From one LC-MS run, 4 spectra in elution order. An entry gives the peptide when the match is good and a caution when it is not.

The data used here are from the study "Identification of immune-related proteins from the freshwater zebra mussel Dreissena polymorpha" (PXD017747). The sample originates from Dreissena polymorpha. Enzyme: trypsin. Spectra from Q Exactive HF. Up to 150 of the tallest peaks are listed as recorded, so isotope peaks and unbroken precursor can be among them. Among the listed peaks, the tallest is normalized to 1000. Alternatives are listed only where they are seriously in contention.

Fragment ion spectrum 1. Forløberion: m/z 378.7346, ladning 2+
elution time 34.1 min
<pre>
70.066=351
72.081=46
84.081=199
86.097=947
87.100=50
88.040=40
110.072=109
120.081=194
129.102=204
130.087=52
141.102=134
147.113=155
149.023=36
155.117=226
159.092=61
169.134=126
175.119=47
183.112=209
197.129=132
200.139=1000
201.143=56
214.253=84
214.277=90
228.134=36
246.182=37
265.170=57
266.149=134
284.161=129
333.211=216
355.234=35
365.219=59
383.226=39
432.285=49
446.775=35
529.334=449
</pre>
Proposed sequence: NIPVSVK
Certainty: probable
Peak annotations: 200.139 (a2), 86.097 (immonium L/I), 529.334 (y5), 70.066 (immonium P), 333.211 (y3), 129.102 (y1-H2O), 84.081 (immonium K-NH3), 147.113 (y1), 266.149 (int(PVS-H2O)), 197.129 (int(PV)), 284.161 (int(PVS)), 169.134 (int(PV-CO)), 265.170 (y5^2+), 201.143 (a2 iso1), 130.087 (y1-NH3), 87.100 (immonium L/I iso1), 432.285 (y4), 72.081 (immonium V), 383.226 (int(PVSV)), 246.182 (y2), 228.134 (b2)

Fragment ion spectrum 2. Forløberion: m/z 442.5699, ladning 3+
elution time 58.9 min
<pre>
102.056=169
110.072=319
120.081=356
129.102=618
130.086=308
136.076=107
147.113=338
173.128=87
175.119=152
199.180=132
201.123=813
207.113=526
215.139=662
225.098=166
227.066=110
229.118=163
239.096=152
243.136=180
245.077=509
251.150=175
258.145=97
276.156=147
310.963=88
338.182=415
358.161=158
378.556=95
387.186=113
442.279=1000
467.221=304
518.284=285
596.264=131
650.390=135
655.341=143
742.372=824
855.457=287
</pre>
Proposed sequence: LEDLISHLEEK
Certainty: secure
Peak annotations: 742.372 (y6), 201.123 (int(IS)), 215.139 (a2), 129.102 (y1-H2O), 245.077 (int(ED)), 338.182 (int(ISH)), 147.113 (y1), 110.072 (immonium H), 130.086 (y1-NH3), 855.457 (y7), 518.284 (y4), 243.136 (b2), 251.150 (int(HL)), 102.056 (immonium E), 225.098 (int(SH)), 229.118 (int(DL)), 358.161 (b3), 276.156 (y2), 655.341 (y5), 387.186 (y3-H2O), 227.066 (int(ED-H2O)), 258.145 (y2-H2O), 173.128 (int(IS-CO))

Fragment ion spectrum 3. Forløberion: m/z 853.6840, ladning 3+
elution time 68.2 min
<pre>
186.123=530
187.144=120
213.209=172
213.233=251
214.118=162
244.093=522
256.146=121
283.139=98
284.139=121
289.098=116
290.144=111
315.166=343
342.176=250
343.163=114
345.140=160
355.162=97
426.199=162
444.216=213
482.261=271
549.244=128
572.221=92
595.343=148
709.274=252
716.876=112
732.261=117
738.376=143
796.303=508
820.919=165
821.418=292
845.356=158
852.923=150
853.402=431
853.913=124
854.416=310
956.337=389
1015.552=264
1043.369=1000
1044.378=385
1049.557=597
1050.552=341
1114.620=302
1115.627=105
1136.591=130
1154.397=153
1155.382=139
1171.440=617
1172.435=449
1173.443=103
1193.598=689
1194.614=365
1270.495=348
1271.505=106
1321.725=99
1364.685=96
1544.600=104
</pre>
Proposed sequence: no confident match

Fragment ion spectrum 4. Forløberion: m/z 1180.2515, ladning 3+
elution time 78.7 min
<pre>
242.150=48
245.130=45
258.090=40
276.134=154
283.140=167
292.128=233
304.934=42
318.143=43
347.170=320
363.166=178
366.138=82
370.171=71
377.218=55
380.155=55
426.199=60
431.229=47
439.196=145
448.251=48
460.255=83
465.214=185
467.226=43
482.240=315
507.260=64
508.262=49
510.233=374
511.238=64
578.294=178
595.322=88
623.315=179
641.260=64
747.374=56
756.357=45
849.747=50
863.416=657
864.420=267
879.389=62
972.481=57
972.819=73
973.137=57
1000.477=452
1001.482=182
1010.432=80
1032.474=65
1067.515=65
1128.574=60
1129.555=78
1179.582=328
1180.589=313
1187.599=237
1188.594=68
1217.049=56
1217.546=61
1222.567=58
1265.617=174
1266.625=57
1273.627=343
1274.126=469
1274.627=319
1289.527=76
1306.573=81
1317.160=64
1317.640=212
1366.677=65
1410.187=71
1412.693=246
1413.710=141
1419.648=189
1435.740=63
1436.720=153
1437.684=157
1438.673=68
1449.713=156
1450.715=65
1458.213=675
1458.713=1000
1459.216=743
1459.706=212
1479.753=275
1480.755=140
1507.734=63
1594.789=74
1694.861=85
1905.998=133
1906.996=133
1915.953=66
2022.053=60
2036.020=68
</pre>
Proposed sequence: not identified